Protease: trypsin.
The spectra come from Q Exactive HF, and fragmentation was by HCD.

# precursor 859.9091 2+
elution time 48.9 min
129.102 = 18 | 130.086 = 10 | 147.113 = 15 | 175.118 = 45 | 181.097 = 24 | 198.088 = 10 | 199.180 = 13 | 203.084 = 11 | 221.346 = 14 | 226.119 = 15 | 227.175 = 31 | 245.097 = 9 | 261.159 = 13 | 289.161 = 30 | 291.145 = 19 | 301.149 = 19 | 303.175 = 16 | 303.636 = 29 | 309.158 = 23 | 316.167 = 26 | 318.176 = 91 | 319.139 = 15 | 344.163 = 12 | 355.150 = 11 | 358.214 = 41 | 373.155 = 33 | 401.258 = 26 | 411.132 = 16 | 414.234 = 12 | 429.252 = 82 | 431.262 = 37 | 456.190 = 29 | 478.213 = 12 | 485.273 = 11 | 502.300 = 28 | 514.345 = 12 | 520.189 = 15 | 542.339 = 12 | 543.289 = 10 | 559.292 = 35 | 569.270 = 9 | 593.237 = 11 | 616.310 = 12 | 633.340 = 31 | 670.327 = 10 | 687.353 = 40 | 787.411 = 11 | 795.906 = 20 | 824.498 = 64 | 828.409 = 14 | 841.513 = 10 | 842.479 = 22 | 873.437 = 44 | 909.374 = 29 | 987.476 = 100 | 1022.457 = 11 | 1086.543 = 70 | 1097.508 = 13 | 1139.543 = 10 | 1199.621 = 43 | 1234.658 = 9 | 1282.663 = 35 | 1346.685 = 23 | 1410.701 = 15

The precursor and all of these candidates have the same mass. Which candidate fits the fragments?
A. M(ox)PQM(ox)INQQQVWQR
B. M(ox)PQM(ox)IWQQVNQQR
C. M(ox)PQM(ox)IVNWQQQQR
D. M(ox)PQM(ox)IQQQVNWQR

C - M(ox)PQM(ox)IVNWQQQQR.

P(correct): 0.99
Annotated peaks: {"175.118": "y1", "181.097": "b2-CH4SO", "245.097": "b2", "303.175": "y2", "309.158": "b3-CH4SO", "355.150": "b3-H2O", "373.155": "b3", "456.190": "b4-CH4SO", "520.189": "b4", "559.292": "y4", "670.327": "y5-NH3", "687.353": "y5", "873.437": "y6", "987.476": "y7", "1086.543": "y8", "1199.621": "y9", "1282.663": "y10-CH4SO", "1346.685": "y10"}